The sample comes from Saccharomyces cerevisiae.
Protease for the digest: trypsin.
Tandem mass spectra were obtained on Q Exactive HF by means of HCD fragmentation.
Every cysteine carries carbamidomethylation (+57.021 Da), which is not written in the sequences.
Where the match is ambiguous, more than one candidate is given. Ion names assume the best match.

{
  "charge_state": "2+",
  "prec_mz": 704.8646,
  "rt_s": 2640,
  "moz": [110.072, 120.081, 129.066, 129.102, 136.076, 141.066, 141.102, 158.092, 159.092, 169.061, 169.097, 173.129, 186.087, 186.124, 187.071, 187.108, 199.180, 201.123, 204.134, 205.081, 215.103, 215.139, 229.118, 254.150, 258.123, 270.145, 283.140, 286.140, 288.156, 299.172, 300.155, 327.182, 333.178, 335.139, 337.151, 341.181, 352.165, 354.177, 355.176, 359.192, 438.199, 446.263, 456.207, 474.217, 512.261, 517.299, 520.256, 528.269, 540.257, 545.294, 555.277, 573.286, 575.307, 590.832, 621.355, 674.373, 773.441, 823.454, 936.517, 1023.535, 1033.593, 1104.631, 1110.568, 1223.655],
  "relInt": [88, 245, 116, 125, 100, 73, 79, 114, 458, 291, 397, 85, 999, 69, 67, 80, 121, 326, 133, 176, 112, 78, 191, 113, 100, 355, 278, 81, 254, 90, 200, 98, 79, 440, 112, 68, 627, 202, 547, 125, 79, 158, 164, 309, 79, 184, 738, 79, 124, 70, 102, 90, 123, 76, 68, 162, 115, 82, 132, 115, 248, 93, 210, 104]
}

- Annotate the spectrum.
  * 129.102 = y1-18
* 136.076 = imm Y
* 158.092 = a2
* 169.061 = b2-17
* 186.087 = b2
* 186.124 = y2-18
* 187.108 = y2-17
* 204.134 = y2
* 270.145 = int(LSS-18)
* 288.156 = int(LSS)
* 299.172 = b3
* 300.155 = int(LEG)
* 333.178 = y3
* 446.263 = y4
* 456.207 = b5-17
* 575.307 = y5
* 674.373 = y6
* 773.441 = y7
* 1023.535 = y9
* 1110.568 = y10
* 1223.655 = y11

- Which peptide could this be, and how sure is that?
  GQLSSYVVELEGK (prob. 90%)

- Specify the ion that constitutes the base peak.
  m/z 186.087 is assigned as b2, that is, the first 2 residues (GQ), charge 1+.

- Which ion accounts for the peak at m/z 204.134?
  Ion y2 is the peak at m/z 204.134: the last 2 residues (GK), charge 1+.

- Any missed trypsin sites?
  None were missed.

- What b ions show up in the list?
  b2 and b3.